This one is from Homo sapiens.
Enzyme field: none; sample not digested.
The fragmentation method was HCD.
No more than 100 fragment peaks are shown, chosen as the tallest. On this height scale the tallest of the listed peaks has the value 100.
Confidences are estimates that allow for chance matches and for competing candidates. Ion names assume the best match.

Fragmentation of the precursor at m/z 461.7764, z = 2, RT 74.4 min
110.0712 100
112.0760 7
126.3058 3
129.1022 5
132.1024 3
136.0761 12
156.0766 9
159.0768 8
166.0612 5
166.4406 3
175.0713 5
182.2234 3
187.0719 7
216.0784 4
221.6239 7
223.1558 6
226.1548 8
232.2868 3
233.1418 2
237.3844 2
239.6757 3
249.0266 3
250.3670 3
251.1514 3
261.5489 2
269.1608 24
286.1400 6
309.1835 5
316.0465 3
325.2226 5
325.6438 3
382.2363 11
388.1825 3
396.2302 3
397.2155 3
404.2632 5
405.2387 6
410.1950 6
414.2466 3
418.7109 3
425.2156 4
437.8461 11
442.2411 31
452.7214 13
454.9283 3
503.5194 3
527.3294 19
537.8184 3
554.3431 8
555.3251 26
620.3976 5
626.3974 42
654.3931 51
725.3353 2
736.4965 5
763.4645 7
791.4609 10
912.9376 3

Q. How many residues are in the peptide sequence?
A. It contains 8 residues.

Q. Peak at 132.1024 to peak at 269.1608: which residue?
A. The spacing of 137.0584 matches histidine (H), whose residue mass is 137.0589.

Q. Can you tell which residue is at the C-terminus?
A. Leucine or isoleucine, L/I.

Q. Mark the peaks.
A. H immonium (110.07); y1 (132.10); a2 (159.08); b2 (187.07); b4++ (221.62); y2-H2O (251.15); y2 (269.16); b3 (286.14); b7++ (396.23); y7++ (404.26); a4 (414.25); b4-NH3 (425.22); b4 (442.24); a5 (527.33); b5 (555.33); a6 (626.40); b6 (654.39)

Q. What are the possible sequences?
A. DAVRIVHI, near certain, 99%

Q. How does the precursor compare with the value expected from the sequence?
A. The error is -1.5 ppm, given a calculated m/z of 461.7771.